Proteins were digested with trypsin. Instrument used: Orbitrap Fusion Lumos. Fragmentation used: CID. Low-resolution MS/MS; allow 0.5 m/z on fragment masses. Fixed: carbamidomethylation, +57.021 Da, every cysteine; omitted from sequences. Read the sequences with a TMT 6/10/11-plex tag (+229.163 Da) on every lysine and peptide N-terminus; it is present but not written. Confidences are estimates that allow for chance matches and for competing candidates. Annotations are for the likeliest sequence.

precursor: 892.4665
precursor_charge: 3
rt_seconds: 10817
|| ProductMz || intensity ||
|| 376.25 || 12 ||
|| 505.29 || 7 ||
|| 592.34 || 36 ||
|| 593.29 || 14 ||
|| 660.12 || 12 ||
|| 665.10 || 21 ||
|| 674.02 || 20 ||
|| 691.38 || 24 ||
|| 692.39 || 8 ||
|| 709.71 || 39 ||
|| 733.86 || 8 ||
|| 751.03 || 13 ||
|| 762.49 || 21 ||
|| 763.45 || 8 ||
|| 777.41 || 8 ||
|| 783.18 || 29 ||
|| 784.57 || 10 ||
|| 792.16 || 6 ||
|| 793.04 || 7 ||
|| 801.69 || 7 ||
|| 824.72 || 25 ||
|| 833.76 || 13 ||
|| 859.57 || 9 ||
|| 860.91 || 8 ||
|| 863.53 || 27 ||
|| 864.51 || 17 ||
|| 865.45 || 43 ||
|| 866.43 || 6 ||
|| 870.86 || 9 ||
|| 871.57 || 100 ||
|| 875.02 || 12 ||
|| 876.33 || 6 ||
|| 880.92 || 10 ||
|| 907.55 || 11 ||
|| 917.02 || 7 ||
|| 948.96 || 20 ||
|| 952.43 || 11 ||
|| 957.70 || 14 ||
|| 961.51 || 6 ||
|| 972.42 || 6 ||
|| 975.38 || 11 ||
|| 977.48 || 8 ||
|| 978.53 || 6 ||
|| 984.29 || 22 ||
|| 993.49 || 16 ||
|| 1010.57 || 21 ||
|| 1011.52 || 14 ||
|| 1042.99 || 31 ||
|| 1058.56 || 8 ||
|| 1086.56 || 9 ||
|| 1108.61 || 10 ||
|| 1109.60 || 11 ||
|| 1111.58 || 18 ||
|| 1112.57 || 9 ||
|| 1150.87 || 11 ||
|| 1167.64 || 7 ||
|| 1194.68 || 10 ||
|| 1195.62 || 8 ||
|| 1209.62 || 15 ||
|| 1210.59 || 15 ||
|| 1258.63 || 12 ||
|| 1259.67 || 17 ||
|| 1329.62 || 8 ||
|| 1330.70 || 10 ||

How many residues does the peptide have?
Length: 20 residues.

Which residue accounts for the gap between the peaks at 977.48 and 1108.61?
With a residue mass of 131.04, methionine (M) matches the gap of 131.13.

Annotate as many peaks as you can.
376.25 y1 +K
505.29 y2 +E
592.34 y3 +S
691.38 y4 +V
762.49 y5 +A
863.53 y6 +T
1010.57 y7 +F
1111.58 y8 +T
1258.63 y9 +M[+15.9949]
1329.62 y10 +A
733.86 y11++ +H
784.57 y12++ +T
777.41 b5
977.48 b7 +SL
1108.61 b8 +M
1209.62 b9 +T
674.02 b10++ +H
709.71 b11++ +A
783.18 b12++ +M[+15.9949]
957.70 b15++ +TFT
1150.87 b19++
1042.99 y17++ or b17++
593.29 y3 13C
692.39 y4 13C
763.45 y5 13C
978.53 b7 13C
1011.52 y7 13C
1112.57 y8 13C

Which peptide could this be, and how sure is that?
LTFGESLMTHAM[+15.9949]TFTAVSEK - 99%

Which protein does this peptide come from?
Bleomycin hydrolase (BLMH, Q13867), residues 363 to 382.

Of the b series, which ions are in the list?
b5, b7, b8, b9, b10, b11, b12, b15 and b19.